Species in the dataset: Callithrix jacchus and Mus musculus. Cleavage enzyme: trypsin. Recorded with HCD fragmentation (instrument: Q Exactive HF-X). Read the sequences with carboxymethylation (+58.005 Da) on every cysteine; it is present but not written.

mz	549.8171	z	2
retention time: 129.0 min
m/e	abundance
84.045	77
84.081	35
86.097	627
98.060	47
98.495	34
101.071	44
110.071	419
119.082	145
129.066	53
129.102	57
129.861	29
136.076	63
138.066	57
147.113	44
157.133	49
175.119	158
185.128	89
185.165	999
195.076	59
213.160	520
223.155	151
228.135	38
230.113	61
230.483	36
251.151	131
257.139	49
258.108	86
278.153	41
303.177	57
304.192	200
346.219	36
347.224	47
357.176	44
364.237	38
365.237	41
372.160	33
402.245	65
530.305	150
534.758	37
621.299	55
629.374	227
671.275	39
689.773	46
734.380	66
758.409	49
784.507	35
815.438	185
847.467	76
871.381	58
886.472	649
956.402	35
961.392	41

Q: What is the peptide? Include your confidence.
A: VLAGEVQVQR
Est. probability: 0.99
Could also be: n/a

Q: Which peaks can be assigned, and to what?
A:
175.119	y1 +R
303.177	y2 +Q
402.245	y3 +V
530.305	y4 +Q
629.374	y5 +V
758.409	y6 +E
815.438	y7 +G
886.472	y8 +A
213.160	b2 +VL
185.165	a2
129.066	internal AG
157.133	internal LA-CO
185.128	internal LA
228.135	internal VQ
258.108	internal AGE
357.176	internal EVQ
84.045	immonium E-H2O
86.097	immonium L/I
101.071	immonium Q

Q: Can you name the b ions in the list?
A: b2.

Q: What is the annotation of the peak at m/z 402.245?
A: mz=402.245; ion=y3; description=the last 3 residues (VQR), charge 1+

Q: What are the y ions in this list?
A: y1, y2, y3, y4, y5, y6, y7 and y8.

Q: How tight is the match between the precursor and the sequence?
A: The m/z calculates to 549.8169, so the error is +0.3 ppm.